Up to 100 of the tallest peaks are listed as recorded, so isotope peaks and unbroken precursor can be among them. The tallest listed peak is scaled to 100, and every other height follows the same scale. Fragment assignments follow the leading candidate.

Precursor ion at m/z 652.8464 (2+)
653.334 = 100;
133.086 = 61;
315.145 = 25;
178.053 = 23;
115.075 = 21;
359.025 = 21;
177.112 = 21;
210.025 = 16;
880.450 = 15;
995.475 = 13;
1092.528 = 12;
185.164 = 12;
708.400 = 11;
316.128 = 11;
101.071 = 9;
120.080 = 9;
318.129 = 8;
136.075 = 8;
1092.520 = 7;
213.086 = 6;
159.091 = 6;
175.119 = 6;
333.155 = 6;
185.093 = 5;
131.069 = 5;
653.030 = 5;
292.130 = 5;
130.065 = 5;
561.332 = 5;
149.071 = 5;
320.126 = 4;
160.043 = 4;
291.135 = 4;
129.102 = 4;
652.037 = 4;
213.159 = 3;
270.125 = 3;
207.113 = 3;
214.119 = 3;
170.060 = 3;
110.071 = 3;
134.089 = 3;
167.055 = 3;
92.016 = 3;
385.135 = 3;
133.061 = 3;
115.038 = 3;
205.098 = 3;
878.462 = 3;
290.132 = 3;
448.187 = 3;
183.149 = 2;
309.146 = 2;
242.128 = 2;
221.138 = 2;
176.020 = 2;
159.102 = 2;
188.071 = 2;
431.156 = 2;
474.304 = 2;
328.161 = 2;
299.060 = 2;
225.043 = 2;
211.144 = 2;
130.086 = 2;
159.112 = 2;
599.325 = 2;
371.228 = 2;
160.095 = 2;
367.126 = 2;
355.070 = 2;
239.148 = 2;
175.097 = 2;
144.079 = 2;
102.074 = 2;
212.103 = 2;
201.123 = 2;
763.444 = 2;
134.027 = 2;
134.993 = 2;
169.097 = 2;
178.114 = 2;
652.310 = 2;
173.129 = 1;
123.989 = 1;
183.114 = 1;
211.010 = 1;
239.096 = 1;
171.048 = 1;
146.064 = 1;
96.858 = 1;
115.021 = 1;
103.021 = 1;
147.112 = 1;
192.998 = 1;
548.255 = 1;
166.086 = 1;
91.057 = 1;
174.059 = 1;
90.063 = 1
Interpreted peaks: y1 +R (175.12); y4 +SLV (474.30); y5 +S (561.33); y6 +F (708.40); y8 +GD (880.45); y9 +D (995.48); y10 +P (1092.53); b2 +IV (213.16); a2 (185.16); imm. F (120.08)
Call: IVPDGDFSSLVR (confidence 99%)
Formula: C58H93N15O19
Precursor error: +0.8 ppm
Explained intensity: 14%
Bond coverage: 7 of 11
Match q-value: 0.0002
Protein: Complement C4-B (C4b, P01029)
Location: 964-975
Precursor neutral mass: 1303.678 Da

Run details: Sample organism: Mus musculus. Recorded for this sample: strain: C57BL/6J; material: testis; time: 8 weeks of age; extract: calmodulin immunoprecipitation eluate. Cleaved with trypsin. The peptides were measured on Q Exactive HF. The peak lists were processed by MaxQuant, which moves fragments of known charge to their 1+ m/z.